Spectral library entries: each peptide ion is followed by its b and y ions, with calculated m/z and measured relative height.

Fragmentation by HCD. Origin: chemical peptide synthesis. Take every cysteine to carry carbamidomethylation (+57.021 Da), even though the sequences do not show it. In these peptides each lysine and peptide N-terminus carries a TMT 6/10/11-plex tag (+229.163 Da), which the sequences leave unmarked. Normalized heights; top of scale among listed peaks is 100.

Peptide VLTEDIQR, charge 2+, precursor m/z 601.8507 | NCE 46
175.119 79 y1
303.178 11 y2
329.239 52 b1
416.262 76 y3
442.323 31 b2
531.289 18 y4
543.370 24 b3
660.331 5 y5
672.413 21 b4
761.379 7 y6
787.440 100 b5
874.463 13 y7

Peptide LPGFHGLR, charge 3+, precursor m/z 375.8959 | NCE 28
175.119 14 y1
241.645 99 y4^2
288.203 5 y2
315.180 8 y5^2
343.254 47 b1
343.690 1 y6^2
345.224 100 y3
391.232 10 b5^2
392.217 22 y7^2
419.742 6 b6^2
440.307 2 b2
476.284 1 b7^2
482.283 39 y4
497.328 54 b3
629.352 3 y5
644.397 38 b4
686.373 4 y6
783.426 2 y7

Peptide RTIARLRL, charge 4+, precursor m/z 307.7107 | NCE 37
132.102 7 y1
193.639 26 b1^2
244.163 31 b2^2
276.519 29 b5^3
279.198 9 y4^2
288.203 91 y2
300.705 18 b3^2
314.716 100 y5^2
336.224 14 b4^2
366.247 10 b7^3
371.258 29 y6^2
401.287 47 y3
414.274 8 b5^2
421.782 26 y7^2
470.816 18 b6^2
487.319 8 b2
600.403 4 b3
671.440 6 b4

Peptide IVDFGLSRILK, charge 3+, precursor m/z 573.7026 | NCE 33
343.254 12 b1
376.276 17 y1
379.776 1 y4^2
442.323 3 b2
489.360 19 y2
508.345 2 y7^2
557.350 42 b3
559.332 11 b8^2
581.879 100 y8^2
602.444 8 y3
615.874 2 b9^2
639.393 3 y9^2
672.416 1 b10^2
688.927 9 y10^2
704.418 1 b4
761.440 5 b5
874.524 3 b6

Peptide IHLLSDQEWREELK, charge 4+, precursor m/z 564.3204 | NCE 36
240.660 26 b2^2
297.202 17 b3^2
343.254 24 b1
353.744 3 b4^2
376.276 12 y1
397.260 2 b5^2
454.774 5 b6^2
480.313 100 b2
489.360 7 y2
518.803 2 b7^2
545.316 22 y6^2
583.324 2 b8^2
593.397 26 b3
609.838 9 y7^2
618.402 4 y3
638.009 4 y13^3
673.867 31 y8^2
706.481 3 b4
731.380 17 y9^2
747.445 7 y4
774.896 89 y10^2
831.438 40 y11^2
887.980 4 y12^2
908.540 2 b6

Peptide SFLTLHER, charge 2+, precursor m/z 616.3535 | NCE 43
175.119 100 y1
304.162 11 y2
317.202 22 b1
441.220 10 y3
464.271 31 b2
554.305 7 y4
577.355 31 b3
655.352 7 y5
678.402 59 b4
768.436 7 y6
791.486 22 b5
915.505 9 y7

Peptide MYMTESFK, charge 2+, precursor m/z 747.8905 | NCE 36
361.211 100 b1
376.276 57 y1
523.344 33 y2
524.274 72 b2
610.376 70 y3
655.315 50 b3
739.419 51 y4
756.362 33 b4
840.466 60 y5
885.405 52 b5
971.507 45 y6
972.437 38 b6
1119.505 14 b7
1134.570 60 y7

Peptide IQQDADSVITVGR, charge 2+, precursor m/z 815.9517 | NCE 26
175.119 12 y1
343.254 62 b1
432.257 12 y4
471.313 25 b2
599.371 12 b3
714.398 75 b4
731.441 100 y7
900.462 88 b6
917.505 62 y9
987.494 12 b7
1032.532 12 y10
1086.563 25 b8
1160.591 25 y11
1199.647 25 b9
1288.649 50 y12

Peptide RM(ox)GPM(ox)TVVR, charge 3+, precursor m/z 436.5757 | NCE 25
175.119 100 y1
193.639 10 b1^2
267.157 12 b2^2
274.187 12 y2
295.668 6 b3^2
359.699 18 y6^2
373.256 37 y3
386.271 6 b1
417.712 6 b5^2
468.236 14 b6^2
474.303 49 y4
517.770 43 b7^2
567.304 55 b8^2
621.339 8 y5
718.392 8 y6
775.413 10 y7